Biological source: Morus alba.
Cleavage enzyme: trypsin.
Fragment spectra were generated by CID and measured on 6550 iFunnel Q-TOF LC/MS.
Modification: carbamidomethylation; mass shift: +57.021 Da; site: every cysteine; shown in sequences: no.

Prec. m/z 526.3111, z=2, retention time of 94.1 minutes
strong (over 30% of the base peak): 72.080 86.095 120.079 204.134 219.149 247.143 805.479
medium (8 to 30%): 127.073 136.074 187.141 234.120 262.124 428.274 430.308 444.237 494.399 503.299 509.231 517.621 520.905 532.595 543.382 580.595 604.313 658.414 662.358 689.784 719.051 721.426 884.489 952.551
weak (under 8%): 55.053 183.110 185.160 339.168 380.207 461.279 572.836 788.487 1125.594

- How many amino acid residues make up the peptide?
  Number of residues: 9.

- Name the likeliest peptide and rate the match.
  1. VFFDILIGK | 0.99

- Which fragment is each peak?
  72.080: imm V, 86.095: imm L/I, 120.079: imm F, 204.134: y2, 219.149: a2, 247.143: b2, 430.308: y4, 509.231: b4, 543.382: y5, 604.313: b5-H2O, 658.414: y6, 805.479: y7, 952.551: y8